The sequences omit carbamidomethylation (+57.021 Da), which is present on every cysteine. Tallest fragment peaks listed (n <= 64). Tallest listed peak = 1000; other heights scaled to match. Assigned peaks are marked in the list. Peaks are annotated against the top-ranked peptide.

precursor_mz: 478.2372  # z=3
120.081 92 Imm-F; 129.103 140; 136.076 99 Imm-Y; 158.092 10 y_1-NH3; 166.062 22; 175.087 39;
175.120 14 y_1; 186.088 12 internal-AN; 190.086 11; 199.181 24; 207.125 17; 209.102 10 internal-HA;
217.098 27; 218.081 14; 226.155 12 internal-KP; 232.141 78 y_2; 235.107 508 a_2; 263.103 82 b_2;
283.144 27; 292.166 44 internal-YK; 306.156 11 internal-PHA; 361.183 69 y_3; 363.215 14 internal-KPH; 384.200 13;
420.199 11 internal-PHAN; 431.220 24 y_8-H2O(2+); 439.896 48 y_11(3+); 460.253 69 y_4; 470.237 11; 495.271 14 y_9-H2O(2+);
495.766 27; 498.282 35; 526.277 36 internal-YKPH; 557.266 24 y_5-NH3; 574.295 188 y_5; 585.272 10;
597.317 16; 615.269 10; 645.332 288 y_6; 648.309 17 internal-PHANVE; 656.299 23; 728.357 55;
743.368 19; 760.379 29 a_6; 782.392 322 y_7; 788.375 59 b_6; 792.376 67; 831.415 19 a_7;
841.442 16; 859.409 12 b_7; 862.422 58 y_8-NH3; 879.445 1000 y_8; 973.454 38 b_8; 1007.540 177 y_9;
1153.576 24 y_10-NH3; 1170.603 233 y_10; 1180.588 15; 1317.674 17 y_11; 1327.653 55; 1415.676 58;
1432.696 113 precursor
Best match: DFYKPHANVEGR
Conf.: very strong, 99%
Mods: none | Molecular formula: C64H93N19O19 | Monoisotopic mass: 1431.6895 Da | Mass error: +0.2 ppm | Explained intensity: 84% | Cleavages seen: 11 of 11 | Observed mass: 1431.690 Da | Stretches of unproven order: none

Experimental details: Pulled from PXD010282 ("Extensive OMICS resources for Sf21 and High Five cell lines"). The study covers Spodoptera frugiperda and Trichoplusia ni. Conditions of this sample: strain: High Five; material: cells; extract: tryptic peptides, high pH reversed-phase prefractionated; method: MaxQuant Andromeda peak list, HCD FTMS. The sample was digested using trypsin. The peak lists were processed by MaxQuant, which moves fragments of known charge to their 1+ m/z.